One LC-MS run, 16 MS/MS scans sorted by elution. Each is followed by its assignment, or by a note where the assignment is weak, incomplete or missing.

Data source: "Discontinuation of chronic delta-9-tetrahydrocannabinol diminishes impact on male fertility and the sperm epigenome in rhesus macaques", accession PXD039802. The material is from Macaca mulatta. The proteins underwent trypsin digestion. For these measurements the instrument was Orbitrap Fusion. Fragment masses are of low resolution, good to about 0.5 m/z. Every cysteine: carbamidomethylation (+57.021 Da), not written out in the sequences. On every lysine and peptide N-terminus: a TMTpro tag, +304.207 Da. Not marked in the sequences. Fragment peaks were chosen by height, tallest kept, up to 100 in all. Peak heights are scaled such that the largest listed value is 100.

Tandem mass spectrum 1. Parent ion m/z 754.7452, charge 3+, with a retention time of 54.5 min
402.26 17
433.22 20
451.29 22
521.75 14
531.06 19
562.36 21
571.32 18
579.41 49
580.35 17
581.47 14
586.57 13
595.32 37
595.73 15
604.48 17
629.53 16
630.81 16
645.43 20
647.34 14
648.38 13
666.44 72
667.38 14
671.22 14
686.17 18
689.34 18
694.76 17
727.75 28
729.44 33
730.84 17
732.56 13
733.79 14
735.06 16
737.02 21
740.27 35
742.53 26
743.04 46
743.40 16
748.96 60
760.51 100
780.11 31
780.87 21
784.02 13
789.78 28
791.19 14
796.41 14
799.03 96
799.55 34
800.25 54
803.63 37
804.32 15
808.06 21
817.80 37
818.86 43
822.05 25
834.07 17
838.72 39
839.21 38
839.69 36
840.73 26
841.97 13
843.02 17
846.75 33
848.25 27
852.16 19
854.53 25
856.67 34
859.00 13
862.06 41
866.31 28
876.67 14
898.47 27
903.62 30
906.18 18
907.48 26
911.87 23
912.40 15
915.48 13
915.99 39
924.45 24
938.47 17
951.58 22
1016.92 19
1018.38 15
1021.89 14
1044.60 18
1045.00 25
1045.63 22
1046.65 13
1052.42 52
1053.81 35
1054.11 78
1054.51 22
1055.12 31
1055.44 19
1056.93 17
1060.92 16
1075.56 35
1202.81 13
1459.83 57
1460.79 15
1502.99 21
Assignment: QITIPSQ[Deamidated]EQEHSQK
Probability: 75%
Runners-up: QITIPSQEQ[Deamidated]EHSQK, 25%
Assigned peaks for the first candidate:
ion	m/z
y4^2	402.26
b1	433.22
y1	451.29
y6^2	531.06
y2-17	562.36
y2	579.41
y2 13C	580.35
y7^2	595.32
b3	647.34
y3	666.44
y3 13C	667.38
a4	732.56
b4-18	742.53
precursor-18^3	748.96
b4	760.51
b11^2	799.03
y4	803.63
y12^2	859.00
y13^2 or y5-17	915.48
b10	1459.83
b10 13C	1460.79

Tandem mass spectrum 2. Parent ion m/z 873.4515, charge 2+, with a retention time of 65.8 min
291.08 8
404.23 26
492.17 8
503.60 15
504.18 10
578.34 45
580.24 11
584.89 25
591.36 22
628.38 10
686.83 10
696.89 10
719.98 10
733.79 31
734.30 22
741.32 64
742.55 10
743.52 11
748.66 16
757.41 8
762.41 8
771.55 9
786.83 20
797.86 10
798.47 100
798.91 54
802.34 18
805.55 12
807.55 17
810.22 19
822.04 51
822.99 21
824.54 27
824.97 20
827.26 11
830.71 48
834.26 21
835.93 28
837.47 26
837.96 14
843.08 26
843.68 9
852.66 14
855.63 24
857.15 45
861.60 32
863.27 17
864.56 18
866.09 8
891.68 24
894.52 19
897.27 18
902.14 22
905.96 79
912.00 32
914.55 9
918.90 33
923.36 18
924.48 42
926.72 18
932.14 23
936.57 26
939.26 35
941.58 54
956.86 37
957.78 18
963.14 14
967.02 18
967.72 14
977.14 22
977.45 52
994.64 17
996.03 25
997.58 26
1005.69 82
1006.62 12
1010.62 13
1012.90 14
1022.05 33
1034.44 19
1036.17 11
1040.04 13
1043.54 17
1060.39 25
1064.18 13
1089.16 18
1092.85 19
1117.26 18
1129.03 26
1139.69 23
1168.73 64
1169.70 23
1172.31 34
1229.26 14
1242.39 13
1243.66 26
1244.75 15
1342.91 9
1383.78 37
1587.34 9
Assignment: VVSQSSIYSQTEN
Probability: 99%
Mods: only the fixed ones | Cleavage: one end was not made by the enzyme
Assigned peaks:
ion	m/z
b1	404.23
y5	578.34
y6	741.32
b5	805.55
y7-17	837.47
y8-17	924.48
y8	941.58
b7	1005.69
b7 13C	1006.62
b8	1168.73
b8 13C	1169.70
y11	1243.66
y11 13C	1244.75
b10	1383.78

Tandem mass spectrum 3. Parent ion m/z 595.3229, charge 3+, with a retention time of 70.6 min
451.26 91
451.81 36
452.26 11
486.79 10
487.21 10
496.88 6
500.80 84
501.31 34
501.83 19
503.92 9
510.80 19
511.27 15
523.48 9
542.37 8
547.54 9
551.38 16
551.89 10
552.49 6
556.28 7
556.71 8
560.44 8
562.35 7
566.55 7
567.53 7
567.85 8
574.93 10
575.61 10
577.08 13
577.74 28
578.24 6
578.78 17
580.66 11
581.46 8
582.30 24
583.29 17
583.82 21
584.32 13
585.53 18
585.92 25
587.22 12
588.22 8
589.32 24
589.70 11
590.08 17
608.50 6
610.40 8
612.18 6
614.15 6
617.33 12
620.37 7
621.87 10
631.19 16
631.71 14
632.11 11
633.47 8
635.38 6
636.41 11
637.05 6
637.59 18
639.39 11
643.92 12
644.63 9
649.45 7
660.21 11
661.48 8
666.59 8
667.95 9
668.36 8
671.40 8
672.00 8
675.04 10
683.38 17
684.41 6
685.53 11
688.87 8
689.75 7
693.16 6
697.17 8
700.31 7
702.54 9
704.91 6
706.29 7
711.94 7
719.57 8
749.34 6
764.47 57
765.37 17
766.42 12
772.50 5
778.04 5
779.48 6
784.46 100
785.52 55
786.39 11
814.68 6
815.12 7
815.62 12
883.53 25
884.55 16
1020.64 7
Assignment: MSLQHVTTPYFR
Probability: 99%
Mods: only the fixed ones | Cleavage: one end was not made by the enzyme
Assigned peaks:
ion	m/z
b5^2	451.26
b6^2	500.80
y8^2	510.80
b7^2	551.38
y9^2	574.93
y4	582.30
a3	608.50
b3	636.41
y11^2	675.04
y5	683.38
y5 13C	684.41
b4	764.47
b4 13C	765.37
y6	784.46
y6 13C	785.52
y7 or b5-18	883.53
y8	1020.64

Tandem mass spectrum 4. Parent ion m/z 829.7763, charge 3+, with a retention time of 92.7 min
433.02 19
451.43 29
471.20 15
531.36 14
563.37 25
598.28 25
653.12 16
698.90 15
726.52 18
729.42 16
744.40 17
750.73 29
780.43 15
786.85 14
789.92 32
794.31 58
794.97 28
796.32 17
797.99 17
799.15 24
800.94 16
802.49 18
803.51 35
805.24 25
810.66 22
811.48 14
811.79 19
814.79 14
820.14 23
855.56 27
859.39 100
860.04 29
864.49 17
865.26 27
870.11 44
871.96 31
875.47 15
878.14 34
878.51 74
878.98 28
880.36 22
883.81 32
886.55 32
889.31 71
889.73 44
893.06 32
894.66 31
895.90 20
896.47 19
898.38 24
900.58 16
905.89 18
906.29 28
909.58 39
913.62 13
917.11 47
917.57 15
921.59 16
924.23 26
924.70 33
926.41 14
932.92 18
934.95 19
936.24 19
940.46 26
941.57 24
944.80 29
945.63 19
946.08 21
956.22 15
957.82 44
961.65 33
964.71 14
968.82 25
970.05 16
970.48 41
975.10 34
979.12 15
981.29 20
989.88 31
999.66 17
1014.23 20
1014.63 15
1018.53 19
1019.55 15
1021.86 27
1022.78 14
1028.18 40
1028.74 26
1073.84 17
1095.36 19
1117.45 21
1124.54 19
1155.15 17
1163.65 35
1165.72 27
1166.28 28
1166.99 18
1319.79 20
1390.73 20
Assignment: LILPSHMACCLCQFK isolated at M+1
Probability: 65%
Assigned peaks:
ion	m/z
y1	451.43
b2	531.36
y2	598.28
y3	726.52
b10^2	744.40
b11^2	800.94
y4	886.55
y5	999.66
b14^2	1018.53
y8	1390.73

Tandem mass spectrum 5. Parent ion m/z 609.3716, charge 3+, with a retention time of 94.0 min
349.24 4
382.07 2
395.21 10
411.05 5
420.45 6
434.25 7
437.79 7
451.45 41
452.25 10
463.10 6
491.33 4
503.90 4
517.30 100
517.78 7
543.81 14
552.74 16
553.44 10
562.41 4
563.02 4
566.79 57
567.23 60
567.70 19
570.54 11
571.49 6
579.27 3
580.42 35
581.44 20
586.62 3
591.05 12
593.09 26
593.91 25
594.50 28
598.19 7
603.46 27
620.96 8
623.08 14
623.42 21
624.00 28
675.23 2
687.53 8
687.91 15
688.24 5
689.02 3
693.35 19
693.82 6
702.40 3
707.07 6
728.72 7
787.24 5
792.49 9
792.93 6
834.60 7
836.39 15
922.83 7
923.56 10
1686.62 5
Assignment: LFHSLMVLEK isolated at M+1
Probability: 98%
Mods: only the fixed ones
Assigned peaks:
ion	m/z
b4^2	395.21
y1-17	434.25
y1	451.45
b6^2	517.30
y7-18^2	553.44
b7^2	567.23
y2	580.42
precursor-18^3	603.46
b8^2	623.42
b9^2	687.91
y3	693.35
b3	702.40
y4	792.49
y5	923.56

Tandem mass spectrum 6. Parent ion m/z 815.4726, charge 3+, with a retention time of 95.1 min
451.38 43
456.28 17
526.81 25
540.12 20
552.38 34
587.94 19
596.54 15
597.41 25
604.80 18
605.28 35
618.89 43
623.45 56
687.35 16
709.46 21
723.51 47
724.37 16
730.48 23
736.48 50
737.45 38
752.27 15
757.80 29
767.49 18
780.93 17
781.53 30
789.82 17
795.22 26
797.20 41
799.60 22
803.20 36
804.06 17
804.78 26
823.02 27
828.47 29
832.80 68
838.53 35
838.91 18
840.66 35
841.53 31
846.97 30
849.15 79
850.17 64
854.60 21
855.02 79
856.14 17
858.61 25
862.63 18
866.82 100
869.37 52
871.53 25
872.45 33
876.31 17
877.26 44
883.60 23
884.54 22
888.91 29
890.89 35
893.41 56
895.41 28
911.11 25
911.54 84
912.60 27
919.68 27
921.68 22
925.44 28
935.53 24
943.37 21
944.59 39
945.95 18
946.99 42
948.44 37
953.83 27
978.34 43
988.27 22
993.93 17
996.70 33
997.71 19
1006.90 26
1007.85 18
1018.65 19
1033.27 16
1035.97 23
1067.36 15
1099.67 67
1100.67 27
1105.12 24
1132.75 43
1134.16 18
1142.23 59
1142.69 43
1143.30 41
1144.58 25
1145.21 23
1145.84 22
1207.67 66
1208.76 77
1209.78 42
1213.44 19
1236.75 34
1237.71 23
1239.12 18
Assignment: NYFISVAHPNLFIATK isolated at M+1
Probability: 65%
Runners-up: NYFISVAHPN[Deamidated]LFIATK, 20%; N[Deamidated]YFISVAHPNLFIATK, 15%
Assigned peaks for the first candidate:
ion	m/z
y1	451.38
y2	552.38
b8^2	618.89
y3	623.45
y4	736.48
b11^2	780.93
b12^2	854.60
y5	883.60
b13^2	911.11
y6	996.70
y6 13C	997.71
b7	1099.67
b7 13C	1100.67
y8	1207.67
b8	1236.75
b8 13C	1237.71

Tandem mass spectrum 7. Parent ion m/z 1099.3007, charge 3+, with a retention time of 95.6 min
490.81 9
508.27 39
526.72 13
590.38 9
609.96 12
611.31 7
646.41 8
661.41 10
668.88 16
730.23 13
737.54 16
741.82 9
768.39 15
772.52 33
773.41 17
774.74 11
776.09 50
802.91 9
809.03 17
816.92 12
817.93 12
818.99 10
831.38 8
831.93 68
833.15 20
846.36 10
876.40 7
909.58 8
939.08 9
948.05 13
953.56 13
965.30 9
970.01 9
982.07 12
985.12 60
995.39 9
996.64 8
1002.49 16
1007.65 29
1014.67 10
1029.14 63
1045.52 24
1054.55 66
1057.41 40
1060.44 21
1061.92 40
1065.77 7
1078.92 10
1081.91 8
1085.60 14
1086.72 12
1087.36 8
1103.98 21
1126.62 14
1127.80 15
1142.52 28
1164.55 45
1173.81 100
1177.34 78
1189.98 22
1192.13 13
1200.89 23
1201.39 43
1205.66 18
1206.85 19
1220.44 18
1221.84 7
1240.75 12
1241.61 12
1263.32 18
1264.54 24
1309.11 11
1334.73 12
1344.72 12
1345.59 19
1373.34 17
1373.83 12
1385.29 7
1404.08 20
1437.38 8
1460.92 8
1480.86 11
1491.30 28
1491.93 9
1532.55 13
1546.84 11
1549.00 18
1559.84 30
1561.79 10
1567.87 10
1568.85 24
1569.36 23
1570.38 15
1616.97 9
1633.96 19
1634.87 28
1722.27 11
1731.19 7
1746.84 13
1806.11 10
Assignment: KTAALQNVNISGSFELQLYTGK isolated at M+1
Probability: 50%
Runners-up: KTAALQN[Deamidated]VNISGSFELQLYTGK, 25%; KTAALQNVN[Deamidated]ISGSFELQLYTGK, 5%
Assigned peaks for the first candidate:
ion	m/z
b4^2	490.81
y2	508.27
b6^2	611.31
b1	737.54
y4	772.52
y4 13C	773.41
b10^2	831.93
b3	909.58
y6-17	996.64
a5	1065.77
b15^2	1085.60
y7	1126.62
b17^2	1205.66
b6	1221.84
b20-18^2	1385.29
y11	1546.84
b9	1549.00
y12	1633.96
b11-18	1731.19
y13	1746.84
b12	1806.11

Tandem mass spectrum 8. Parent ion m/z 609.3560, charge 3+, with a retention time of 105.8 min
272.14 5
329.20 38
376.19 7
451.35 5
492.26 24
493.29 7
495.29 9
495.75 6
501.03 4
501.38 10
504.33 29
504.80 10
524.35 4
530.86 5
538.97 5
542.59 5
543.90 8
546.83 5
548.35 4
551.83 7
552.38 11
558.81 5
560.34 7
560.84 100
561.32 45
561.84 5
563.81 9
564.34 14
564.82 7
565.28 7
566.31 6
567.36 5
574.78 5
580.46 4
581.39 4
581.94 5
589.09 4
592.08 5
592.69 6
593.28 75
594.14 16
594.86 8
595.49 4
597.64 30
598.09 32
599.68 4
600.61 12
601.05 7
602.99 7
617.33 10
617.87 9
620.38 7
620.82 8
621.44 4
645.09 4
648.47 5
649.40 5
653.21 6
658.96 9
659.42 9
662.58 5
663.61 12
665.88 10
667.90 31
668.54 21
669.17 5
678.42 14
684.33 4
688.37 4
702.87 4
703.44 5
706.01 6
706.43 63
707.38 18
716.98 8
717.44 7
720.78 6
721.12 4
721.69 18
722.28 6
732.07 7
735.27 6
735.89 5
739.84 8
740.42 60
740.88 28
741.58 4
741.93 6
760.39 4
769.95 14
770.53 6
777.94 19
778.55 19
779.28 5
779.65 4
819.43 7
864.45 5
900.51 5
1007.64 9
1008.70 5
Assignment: FLLTNNLLTYGPR
Probability: 99%
Mods: only the fixed ones | Cleavage: one end was not made by the enzyme
Assigned peaks:
ion	m/z
y2	272.14
y3	329.20
y4	492.26
y4 13C	493.29
b6-18^2	495.29
b6^2	504.33
b7^2	560.84
y10^2	574.78
y5	593.28
y5 13C	594.14
b8^2	617.33
b9-18^2	658.96
b9^2	667.90
b3	678.42
y6	706.43
y6 13C	707.38
b10-18^2	740.42
b11^2	777.94
y7	819.43
b6	1007.64
b6 13C	1008.70

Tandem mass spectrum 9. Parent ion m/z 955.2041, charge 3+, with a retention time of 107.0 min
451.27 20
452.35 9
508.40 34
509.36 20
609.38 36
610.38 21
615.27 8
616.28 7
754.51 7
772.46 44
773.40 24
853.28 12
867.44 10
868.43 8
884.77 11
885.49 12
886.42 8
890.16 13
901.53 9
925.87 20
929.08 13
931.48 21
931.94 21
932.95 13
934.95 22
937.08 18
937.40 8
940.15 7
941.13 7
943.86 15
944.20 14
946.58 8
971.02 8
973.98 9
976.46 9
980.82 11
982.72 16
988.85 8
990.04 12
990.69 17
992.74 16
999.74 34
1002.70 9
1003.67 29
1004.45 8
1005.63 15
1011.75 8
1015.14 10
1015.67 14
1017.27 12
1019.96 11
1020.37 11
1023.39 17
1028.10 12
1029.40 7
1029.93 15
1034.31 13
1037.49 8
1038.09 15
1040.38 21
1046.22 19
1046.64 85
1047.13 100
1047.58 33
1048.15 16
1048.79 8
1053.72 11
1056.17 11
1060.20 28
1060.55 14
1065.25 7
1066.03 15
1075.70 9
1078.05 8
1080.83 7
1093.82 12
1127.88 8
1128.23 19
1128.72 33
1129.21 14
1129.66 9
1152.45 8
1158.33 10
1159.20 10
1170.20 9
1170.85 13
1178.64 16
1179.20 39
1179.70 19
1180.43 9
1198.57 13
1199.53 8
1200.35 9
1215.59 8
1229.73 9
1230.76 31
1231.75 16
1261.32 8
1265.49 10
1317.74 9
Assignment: TAALQNVN[Deamidated]ISGSFELQLYTGK
Probability: 40%
Runners-up: TAALQNVNISGSFELQ[Deamidated]LYTGK, 15%; TAALQNVNISGSFELQLYTGK isolated at M+1, 15%; TAALQN[Deamidated]VNISGSFELQLYTGK, 10%
Assigned peaks for the first candidate:
ion	m/z
y1	451.27
y2	508.40
y3	609.38
y4-18	754.51
y4	772.46
y4 13C	773.40
y5	885.49
y5 13C	886.42
y14^2	931.48
b16^2	990.04
b7	1002.70
b17-18^2	1037.49
b17^2	1046.64
b18^2	1128.23
b19^2	1178.64
y20^2	1229.73
b9	1230.76
b9 13C	1231.75
b10	1317.74

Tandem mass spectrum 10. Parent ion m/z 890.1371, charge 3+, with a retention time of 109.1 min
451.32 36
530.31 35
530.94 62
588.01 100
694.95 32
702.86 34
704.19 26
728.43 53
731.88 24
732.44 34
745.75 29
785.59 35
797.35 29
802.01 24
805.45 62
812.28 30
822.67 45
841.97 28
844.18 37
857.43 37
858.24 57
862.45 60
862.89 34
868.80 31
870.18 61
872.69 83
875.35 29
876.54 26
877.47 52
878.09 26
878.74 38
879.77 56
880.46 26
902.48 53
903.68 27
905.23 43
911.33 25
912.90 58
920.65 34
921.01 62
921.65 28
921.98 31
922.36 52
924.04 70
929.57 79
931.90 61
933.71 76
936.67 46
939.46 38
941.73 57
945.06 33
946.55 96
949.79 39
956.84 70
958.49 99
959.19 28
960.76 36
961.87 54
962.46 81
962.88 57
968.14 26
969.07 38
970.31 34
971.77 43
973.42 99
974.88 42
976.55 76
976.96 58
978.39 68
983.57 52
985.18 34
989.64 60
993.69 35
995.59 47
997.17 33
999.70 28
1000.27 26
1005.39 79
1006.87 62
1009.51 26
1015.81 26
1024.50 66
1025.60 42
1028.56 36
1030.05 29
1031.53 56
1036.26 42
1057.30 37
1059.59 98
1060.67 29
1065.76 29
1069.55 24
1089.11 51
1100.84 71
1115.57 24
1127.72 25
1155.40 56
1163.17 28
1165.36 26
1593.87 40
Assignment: YSNIM[Oxidation]ISQFGFPYANYK isolated at M+1
Probability: 30%
Assigned peaks:
ion	m/z
y1	451.32
b9^2	702.86
y3	728.43
y12^2	870.18
b5-18	911.33
b5	929.57
y5	962.46
y14^2	1000.27
y15^2	1057.30
y6	1059.59
y6 13C	1060.67
y16^2	1100.84

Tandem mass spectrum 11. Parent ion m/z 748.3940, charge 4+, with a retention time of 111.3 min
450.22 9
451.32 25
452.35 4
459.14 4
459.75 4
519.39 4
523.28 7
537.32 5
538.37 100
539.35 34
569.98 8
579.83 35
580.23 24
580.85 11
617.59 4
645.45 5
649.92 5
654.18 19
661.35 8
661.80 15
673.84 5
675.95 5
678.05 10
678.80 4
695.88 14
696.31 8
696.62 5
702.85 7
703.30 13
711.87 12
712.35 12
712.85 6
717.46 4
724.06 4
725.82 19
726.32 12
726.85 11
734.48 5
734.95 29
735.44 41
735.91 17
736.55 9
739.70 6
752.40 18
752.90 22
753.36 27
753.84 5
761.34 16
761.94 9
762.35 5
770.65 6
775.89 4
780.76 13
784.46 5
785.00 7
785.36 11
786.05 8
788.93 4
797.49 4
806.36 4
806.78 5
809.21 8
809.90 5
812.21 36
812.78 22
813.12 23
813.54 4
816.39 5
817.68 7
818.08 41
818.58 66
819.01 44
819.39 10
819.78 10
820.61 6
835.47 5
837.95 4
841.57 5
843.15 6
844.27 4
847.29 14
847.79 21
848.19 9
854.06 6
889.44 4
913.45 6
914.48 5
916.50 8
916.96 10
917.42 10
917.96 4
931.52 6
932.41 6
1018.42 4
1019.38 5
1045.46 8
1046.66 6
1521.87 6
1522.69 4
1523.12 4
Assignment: AFCSFQIYTVPWQGTM[Oxidation]TLSK isolated at M+1
Probability: 95%
Mods: oxidation on M16
Assigned peaks:
ion	m/z
y1	451.32
y1 13C	452.35
b2	523.28
y2	538.37
y2 13C	539.35
b7^2	579.83
y4-18	734.48
y10^2	734.95
y4 or b4-18	752.40
b10^2	761.34
y11^2	784.46
b11^2	809.90
y13^2	916.96
b5	917.42
b6	1045.46
b10	1521.87
b10 13C	1522.69

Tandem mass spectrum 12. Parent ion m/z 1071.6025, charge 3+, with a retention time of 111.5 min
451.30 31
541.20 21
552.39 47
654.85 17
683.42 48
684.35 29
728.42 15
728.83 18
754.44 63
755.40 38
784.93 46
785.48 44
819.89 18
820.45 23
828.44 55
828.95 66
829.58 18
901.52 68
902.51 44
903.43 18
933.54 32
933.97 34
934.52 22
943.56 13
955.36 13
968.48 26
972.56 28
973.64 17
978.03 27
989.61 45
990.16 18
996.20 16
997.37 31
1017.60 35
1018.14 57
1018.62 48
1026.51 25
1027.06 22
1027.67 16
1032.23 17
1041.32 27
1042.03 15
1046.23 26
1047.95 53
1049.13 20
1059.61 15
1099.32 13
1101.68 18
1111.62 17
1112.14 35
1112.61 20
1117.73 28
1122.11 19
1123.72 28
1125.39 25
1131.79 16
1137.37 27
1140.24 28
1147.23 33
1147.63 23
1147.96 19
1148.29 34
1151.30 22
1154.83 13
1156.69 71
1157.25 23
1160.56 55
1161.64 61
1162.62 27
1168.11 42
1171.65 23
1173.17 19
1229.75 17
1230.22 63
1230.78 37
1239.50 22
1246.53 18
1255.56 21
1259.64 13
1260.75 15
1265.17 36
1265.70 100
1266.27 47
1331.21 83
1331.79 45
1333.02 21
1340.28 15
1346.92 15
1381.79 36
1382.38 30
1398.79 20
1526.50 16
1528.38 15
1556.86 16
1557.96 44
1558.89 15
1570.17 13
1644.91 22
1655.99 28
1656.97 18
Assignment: NDKDN[Deamidated]IFLSPLSVSTAFAMTK
Probability: 60%
Runners-up: NDKDNIFLSPLSVSTAFAMTK isolated at M+1, 20%; N[Deamidated]DKDNIFLSPLSVSTAFAMTK, 10%
Assigned peaks for the first candidate:
ion	m/z
y1	451.30
y2	552.39
y3	683.42
b7^2	728.83
y4	754.44
y4 13C	755.40
b8^2	785.48
b9^2	828.95
y5	901.52
y5 13C	902.51
b11^2	933.97
y6	972.56
y6 13C	973.64
b12^2	978.03
b13^2	1027.06
b16-18^2	1147.63
b16^2	1156.69
y8	1160.56
b17^2	1230.22
y9	1259.64
b18^2	1265.70
b19^2	1331.21
y19^2	1340.28
b20^2	1381.79
y12	1556.86

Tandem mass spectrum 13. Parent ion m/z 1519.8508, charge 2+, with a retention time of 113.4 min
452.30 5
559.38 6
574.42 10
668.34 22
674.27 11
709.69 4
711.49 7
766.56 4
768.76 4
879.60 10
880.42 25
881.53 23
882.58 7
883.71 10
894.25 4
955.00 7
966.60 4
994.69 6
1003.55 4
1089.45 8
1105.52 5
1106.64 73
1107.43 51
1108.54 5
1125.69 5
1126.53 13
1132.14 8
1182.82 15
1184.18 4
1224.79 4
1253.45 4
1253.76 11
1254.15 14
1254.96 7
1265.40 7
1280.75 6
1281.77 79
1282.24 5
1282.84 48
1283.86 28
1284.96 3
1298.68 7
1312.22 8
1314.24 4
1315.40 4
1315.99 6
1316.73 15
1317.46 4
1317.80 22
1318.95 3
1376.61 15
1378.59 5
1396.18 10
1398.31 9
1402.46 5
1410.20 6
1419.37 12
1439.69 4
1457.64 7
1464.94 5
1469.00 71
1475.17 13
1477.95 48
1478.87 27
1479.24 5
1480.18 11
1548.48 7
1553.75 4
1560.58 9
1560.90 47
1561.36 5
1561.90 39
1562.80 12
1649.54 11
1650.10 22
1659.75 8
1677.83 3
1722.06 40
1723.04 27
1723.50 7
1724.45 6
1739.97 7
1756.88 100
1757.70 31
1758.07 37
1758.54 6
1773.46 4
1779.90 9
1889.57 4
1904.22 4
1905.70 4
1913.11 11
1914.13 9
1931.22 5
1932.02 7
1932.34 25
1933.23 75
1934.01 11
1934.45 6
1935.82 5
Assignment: AVVHGILMGVPVPFPIPEPDGCK isolated at M+1
Probability: 99%
Mods: only the fixed ones
Assigned peaks:
ion	m/z
b3	574.42
y3	668.34
b4	711.49
y4-17	766.56
y5	880.42
b7	994.69
y7	1106.64
b8	1125.69
b9	1182.82
a10	1253.76
b10	1281.77
y21^2	1282.24
y9-18	1298.68
y9	1316.73
b12	1477.95
b12 13C	1478.87
y11	1560.90
y12	1659.75
b14	1722.06
b14 13C	1723.04
y13-17	1739.97
y13	1756.88
y13 13C	1757.70
a16	1904.22
y15	1913.11
b16	1932.34

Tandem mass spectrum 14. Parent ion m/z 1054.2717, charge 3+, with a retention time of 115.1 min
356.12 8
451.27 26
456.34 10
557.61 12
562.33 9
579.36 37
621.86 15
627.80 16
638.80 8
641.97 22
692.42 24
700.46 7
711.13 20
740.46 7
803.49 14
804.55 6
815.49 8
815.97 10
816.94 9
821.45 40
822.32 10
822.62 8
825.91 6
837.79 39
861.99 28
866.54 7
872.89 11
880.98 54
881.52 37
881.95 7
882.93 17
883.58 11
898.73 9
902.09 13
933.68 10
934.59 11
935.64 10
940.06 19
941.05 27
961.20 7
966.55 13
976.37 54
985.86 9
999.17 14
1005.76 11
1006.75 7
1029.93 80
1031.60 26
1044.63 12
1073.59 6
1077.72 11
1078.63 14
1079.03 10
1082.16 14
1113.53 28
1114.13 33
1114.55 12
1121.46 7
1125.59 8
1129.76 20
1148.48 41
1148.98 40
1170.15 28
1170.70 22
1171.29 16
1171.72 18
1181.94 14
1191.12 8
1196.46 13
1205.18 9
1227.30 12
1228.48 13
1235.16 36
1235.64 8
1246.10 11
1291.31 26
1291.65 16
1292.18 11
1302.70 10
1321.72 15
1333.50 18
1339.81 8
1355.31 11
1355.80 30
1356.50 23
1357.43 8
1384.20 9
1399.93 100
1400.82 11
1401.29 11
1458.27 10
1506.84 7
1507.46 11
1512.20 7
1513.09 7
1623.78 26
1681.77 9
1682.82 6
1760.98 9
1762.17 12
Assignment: HVVYPTAWM[Oxidation]NQLPLLAAIEIQK isolated at M+1
Probability: 95%
Mods: oxidation on M9
Assigned peaks:
ion	m/z
y1	451.27
y2-17	562.33
y2	579.36
y3	692.42
y10^2	700.46
b4 or y4-18	803.49
b11-18^2	815.49
y4	821.45
y4 13C	822.32
b12^2	880.98
y5	934.59
b14^2	985.86
y15^2 or a7	1044.63
b17^2	1113.53
b18^2 or y18-18^2	1170.15
b19^2	1235.16
b20^2	1291.31
y9	1302.70
b21^2	1355.31
y10	1399.93
y10 13C	1400.82
y11	1513.09
b12	1760.98
b12 13C	1762.17

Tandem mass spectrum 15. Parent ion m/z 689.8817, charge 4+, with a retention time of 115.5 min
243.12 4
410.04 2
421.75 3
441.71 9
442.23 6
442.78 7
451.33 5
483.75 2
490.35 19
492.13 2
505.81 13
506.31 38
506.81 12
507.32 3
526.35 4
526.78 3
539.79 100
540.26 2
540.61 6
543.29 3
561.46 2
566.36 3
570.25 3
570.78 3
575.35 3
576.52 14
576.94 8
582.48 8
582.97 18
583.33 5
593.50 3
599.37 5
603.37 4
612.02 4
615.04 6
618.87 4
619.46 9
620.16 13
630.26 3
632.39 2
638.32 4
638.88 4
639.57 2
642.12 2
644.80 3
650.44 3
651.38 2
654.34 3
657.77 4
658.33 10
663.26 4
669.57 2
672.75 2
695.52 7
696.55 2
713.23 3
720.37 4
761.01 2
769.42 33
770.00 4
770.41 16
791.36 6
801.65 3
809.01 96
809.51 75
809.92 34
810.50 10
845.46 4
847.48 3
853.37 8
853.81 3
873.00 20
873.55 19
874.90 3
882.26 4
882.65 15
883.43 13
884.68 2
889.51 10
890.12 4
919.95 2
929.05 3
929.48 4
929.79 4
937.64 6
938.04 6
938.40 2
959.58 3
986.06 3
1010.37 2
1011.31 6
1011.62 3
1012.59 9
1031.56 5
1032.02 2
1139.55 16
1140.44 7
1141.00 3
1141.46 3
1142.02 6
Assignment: WFMLEQPEIQVAHFPFK isolated at M+1
Probability: 85%
Runners-up: WFMLEQPEIQ[Deamidated]VAHFPFK, 10%
Mods: only the fixed ones
Assigned peaks for the first candidate:
ion	m/z
b4^2	441.71
y1	451.33
y5^2	490.35
b5^2	506.31
y11^3	539.79
y12^3	582.48
b2	638.32
y3	695.52
y3 13C	696.55
b3	769.42
y11^2	809.01
y12^2	873.00
b4	882.65
b5	1011.62
b6	1139.55
b6 13C	1140.44

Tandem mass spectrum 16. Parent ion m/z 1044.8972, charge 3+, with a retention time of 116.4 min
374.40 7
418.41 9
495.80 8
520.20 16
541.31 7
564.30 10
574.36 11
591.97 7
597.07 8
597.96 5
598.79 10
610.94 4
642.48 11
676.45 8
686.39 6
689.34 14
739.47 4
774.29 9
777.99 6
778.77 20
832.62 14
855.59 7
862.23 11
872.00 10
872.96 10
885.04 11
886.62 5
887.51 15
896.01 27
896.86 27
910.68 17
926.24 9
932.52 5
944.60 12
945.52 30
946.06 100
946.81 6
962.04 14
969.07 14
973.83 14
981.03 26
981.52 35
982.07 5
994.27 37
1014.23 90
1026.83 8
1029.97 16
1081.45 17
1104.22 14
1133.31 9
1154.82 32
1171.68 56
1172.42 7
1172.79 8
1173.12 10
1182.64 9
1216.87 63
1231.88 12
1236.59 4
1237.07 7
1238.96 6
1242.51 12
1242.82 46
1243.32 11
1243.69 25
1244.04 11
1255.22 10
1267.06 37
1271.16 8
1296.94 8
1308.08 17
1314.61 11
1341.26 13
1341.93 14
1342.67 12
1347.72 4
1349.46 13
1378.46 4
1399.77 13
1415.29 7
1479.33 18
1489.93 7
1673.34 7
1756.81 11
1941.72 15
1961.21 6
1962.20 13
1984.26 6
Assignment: LQDGLLHITTCSFVAPWNSLSLAQR isolated at M+1
Probability: 99%
Mods: only the fixed ones
Assigned peaks:
ion	m/z
y3	374.40
b1	418.41
b7^2	541.31
y5	574.36
y7	774.29
b13^2	896.01
b6	944.60
b14^2	945.52
b15^2	981.52
b16^2	1029.97
y10	1171.68
y22^2	1236.59
y11	1242.82
y12	1341.93
b23^2	1415.29
b24^2	1479.33
b15	1961.21